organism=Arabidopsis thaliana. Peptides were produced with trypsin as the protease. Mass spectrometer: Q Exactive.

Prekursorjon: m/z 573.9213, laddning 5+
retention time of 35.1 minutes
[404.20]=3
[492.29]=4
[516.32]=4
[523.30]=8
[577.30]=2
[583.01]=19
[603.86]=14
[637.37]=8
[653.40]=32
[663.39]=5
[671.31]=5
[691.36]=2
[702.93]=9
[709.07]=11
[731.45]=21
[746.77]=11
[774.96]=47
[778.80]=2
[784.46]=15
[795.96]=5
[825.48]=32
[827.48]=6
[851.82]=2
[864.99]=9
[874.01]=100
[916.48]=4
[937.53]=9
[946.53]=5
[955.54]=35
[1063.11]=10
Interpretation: NAEAELLSKYPTSGVVLRPGFIYGKR (0.99)
PTMs: none; Elemental formula: C131H209N35O37; Calculated monoisotopic mass: 2864.5549 Da; Precursor error: +5.3 ppm; Backbone bonds with an ion: 14 of 25; Observed mass: 2864.570 Da
Ion assignments:
[404.20]=3 unknown
[492.29]=4 LSKY internal
[516.32]=4 unknown
[523.30]=8 y4+
[577.30]=2 unknown
[583.01]=19 y16+++
[603.86]=14 y10++
[637.37]=8 y17+++
[653.40]=32 y11++
[663.39]=5 unknown
[671.31]=5 unknown
[691.36]=2 unknown
[702.93]=9 y12++
[709.07]=11 y19+++
[731.45]=21 y13++
[746.77]=11 y20+++
[774.96]=47 y14++
[778.80]=2 unknown
[784.46]=15 y21+++
[795.96]=5 unknown
[825.48]=32 y15++
[827.48]=6 y22+++
[851.82]=2 unknown
[864.99]=9 unknown
[874.01]=100 y16++
[916.48]=4 unknown
[937.53]=9 y8+
[946.53]=5 y17-H2O++
[955.54]=35 y17++
[1063.11]=10 y19++